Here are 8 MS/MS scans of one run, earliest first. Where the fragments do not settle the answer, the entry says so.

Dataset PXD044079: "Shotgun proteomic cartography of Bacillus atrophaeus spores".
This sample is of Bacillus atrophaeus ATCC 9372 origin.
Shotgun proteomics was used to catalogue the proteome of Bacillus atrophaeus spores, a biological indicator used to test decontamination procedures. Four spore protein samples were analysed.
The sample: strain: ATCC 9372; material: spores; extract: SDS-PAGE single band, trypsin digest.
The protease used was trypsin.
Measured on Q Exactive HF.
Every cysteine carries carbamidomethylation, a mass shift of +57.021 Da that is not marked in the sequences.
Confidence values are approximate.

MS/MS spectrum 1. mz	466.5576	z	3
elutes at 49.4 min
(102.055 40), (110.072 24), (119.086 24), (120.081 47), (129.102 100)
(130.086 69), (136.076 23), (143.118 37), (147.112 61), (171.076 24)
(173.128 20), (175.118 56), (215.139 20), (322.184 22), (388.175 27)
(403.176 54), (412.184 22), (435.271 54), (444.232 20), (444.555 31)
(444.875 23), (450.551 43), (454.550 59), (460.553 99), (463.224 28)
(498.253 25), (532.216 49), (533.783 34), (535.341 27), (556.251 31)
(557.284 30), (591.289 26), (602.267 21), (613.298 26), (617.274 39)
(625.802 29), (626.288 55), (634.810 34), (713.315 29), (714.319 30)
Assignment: ESDAILREEVAK + a calcium ion in place of two protons (+37.947 Da) (site open) (prob. 0.40); or something else (prob. 0.60)
Observed mass: 1396.651 Da
Peak assignments:
a1 102.055
y1-H2O 129.102
y1-NH3 130.086
y1 147.112
prec-H2O^3+ 460.553
b9-H2O^2+ 532.216
y9^2+ 533.783
y10^2+ 591.289
b11-H2O^2+ 617.274
y11-H2O^2+ 625.802
b11^2+ 626.288
y11^2+ 634.810

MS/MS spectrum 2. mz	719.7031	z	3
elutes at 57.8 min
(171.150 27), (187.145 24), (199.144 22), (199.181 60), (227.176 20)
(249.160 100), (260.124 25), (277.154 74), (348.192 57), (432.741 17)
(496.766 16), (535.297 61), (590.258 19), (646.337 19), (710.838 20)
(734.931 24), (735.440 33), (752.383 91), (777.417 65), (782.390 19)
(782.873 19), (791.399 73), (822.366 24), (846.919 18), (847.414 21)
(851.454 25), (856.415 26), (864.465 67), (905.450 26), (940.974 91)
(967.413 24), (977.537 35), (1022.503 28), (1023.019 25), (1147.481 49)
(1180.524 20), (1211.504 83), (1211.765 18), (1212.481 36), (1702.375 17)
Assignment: IYAVEPSDSPVLSGGKPGPHK and a sodium ion in place of a proton (+21.982 Da), position not fixed by the fragments (prob. 0.40); or something else (prob. 0.60)
Observed mass: 2156.087 Da
Peak assignments:
a2 249.160
b2 277.154
b3 348.192
y9^2+ 432.741
y5 535.297
y16-H2O^2+ 782.390
y16^2+ 791.399
y17-H2O^2+ 846.919
y17-NH3^2+ 847.414
y9 864.465
y18^2+ 905.450
y19^2+ 940.974
y20^2+ 1022.503

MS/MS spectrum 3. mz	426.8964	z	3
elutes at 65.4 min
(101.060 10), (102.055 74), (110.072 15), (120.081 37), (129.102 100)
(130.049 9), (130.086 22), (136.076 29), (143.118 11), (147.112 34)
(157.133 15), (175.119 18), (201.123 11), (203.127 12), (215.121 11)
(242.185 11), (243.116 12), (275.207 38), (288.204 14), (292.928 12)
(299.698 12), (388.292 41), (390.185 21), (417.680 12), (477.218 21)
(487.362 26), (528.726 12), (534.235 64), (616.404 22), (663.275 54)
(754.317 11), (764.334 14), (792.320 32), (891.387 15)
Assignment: M[Oxidation]LFSGE[Dehydrated]EVLKK (prob. 0.45); or M[Oxidation]LFS[Dehydrated]GEEVLKK (prob. 0.20); or M[Oxidation]LFSGEE[Dehydrated]VLKK (prob. 0.10); or something else (prob. 0.25)
Observed mass: 1277.667 Da
Peak assignments under the best match:
Imm-E 102.055
Imm-F 120.081
y1-H2O 129.102
y1-NH3 130.086
y1 147.112
LK internal 242.185
b2-H2O 243.116
y2 275.207
y5-H2O^2+ 299.698
y3 388.292
b3-H2O 390.185
b4-H2O 477.218
y4 487.362
b5-H2O 534.235
y5 616.404
b6 663.275
b7 792.320
b8 891.387

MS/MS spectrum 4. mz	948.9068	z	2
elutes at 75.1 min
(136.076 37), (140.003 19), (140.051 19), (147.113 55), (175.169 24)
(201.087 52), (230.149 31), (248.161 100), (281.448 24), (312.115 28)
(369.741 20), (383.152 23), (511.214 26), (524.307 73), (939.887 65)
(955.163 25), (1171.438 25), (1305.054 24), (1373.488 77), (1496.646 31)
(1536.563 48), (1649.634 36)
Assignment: EAEAAGADYVGDSDYITK with a sodium ion in place of a proton (+21.982 Da); the site is not settled (prob. 0.40); or something else (prob. 0.60)
Observed mass: 1895.799 Da
Peak assignments:
Imm-Y 136.076
y1 147.113
b2 201.087
y2-H2O 230.149
y2 248.161
b3-H2O 312.115
b4-H2O 383.152
b6-H2O 511.214
y4 524.307
prec-H2O^2+ 939.887
b12 1171.438
b14 1373.488
y14 1496.646
b15 1536.563
b16 1649.634

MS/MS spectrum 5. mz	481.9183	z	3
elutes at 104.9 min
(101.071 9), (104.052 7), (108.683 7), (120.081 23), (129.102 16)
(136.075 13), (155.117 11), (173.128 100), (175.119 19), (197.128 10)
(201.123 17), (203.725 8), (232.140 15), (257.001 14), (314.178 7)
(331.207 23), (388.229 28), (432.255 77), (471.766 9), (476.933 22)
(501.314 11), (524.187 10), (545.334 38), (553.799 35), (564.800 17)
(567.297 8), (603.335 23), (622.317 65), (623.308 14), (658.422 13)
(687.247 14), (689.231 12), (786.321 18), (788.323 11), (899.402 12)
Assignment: TVDADYVLITVGR plus a sodium ion in place of a proton (+21.982 Da), site not determined (prob. 0.90)
Species: Bacillus atrophaeus; Observed mass: 1442.733 Da
Peak assignments:
Imm-Y 136.075
a2 173.128
y1 175.119
b2 201.123
y2 232.140
y3-NH3 314.178
y3 331.207
y4 432.255
b5 524.187
y5 545.334
y10^2+ 564.800
y11^2+ 622.317
y6 658.422
b6 687.247
b7 786.321
b8 899.402

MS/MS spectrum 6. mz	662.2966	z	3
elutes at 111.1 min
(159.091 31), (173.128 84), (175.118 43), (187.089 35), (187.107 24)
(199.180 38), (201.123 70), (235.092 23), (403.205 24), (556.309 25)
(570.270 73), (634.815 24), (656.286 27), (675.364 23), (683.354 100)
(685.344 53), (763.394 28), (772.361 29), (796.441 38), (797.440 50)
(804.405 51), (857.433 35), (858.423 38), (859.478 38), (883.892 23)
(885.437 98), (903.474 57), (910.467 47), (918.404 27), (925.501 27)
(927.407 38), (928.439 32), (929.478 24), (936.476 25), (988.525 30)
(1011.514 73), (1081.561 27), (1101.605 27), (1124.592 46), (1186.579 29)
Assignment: MSGWLAHILEQYDNNR, carrying a potassium ion in place of a proton (+37.956 Da) at an undetermined site (prob. 0.40); or something else (prob. 0.60)
Observed mass: 1983.868 Da
Peak assignments:
Imm-W 159.091
y1 175.118
y3 403.205
prec-H2O^3+ 656.286
y14^2+ 883.892
y15-H2O^2+ 918.404
y15^2+ 927.407

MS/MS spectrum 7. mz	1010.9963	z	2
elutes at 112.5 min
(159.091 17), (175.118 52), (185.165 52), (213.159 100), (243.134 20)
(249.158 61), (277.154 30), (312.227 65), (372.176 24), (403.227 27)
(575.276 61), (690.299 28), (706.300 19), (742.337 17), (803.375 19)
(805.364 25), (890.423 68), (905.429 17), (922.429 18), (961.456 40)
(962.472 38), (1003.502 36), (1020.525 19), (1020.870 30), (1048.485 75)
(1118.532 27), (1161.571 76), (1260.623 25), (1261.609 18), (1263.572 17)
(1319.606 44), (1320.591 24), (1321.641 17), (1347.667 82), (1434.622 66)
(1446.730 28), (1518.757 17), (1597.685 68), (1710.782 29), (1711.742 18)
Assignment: IEEMAVSVLSGVVSDEAER as its M+1 isotope (prob. 0.99)
Elemental formula: C84H142N22O33S; Species: Bacillus atrophaeus; Observed mass: 2019.978 Da (M+1 peak)
Peak assignments:
y1 175.118
b2 243.134
b3 372.176
y6 706.300
b7-H2O 742.337
y7 805.364
y9 961.456
y10 1048.485
y11 1161.571
y12 1260.623
y13 1347.667
y14 1446.730

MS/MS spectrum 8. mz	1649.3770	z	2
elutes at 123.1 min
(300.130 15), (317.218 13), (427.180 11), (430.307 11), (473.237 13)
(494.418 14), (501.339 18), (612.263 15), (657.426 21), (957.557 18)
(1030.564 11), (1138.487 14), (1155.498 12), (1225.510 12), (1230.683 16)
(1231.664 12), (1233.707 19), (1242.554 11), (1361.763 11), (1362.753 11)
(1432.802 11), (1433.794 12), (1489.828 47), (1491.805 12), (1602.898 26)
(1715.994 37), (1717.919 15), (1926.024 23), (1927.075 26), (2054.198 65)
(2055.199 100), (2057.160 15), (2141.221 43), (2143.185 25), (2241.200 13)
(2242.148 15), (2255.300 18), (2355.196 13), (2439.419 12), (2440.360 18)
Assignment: GNQMPDDVNALSPQIIIGAQYIQTAGVALGLK as its M+2 isotope (prob. 0.90)
Elemental formula: C145H239N39O46S; Species: Bacillus atrophaeus; Observed mass: 3296.739 Da (M+2 peak)
Peak assignments:
b3 300.130
y3 317.218
PDDV internal 427.180
y4 430.307
y5 501.339
PDDVNA internal 612.263
y7 657.426
y10 957.557
b11-NH3 1138.487
b11 1155.498
b12-NH3 1225.510
y12 1233.707
b12 1242.554
y13 1361.763
y14 1432.802
y14 M+1 1433.794
y15 1489.828
y16 1602.898
y17 1715.994
y20 2054.198
y20 M+1 2055.199
y21 2141.221
y24 2439.419